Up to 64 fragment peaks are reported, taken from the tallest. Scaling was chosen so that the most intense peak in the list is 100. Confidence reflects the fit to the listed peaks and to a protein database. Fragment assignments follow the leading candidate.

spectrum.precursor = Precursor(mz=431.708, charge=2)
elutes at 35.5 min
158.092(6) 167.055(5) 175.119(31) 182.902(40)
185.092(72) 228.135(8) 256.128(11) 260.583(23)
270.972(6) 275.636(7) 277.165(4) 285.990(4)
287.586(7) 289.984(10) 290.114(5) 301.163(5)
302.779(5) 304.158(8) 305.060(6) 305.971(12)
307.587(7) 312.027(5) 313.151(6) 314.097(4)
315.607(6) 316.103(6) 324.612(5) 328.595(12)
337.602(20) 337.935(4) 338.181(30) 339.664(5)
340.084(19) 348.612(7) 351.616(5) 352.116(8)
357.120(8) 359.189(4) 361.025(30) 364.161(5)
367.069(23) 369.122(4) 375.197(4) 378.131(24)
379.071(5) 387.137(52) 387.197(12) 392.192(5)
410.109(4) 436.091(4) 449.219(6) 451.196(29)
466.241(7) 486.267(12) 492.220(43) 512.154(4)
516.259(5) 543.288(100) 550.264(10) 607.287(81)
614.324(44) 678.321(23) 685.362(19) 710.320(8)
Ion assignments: 175.119 (y1 +R), 304.158 (y2 +E), 451.196 (y3 +M(ox)), 550.264 (y4 +V), 275.636 (y4 2+), 607.287 (y5 +G), 678.321 (y6 +A), 339.664 (y6 2+), 185.092 (b2 +(ac)-AA), 256.128 (b3 +A), 313.151 (b4 +G), 158.092 (y1-NH3), 387.197 (y3-CH4SO), 486.267 (y4-CH4SO), 543.288 (y5-CH4SO), 614.324 (y6-CH4SO), 685.362 (y7-CH4SO), 228.135 (a3)
Sequence: (ac)-AAAGVM(ox)ER
Reliability: 0.99
Lower-ranked matches: none
Chemical formula: C34H59N11O13S; Explained intensity: 49%; Organism: Chlamydomonas reinhardtii

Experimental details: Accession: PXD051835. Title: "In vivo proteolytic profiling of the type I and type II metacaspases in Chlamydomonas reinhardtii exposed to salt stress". Origin (species): Chlamydomonas reinhardtii. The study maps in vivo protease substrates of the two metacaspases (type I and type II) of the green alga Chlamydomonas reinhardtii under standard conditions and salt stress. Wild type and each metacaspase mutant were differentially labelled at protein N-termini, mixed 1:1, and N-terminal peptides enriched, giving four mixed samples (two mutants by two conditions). Enzyme used for proteolysis: trypsin. Data were collected on Q Exactive HF.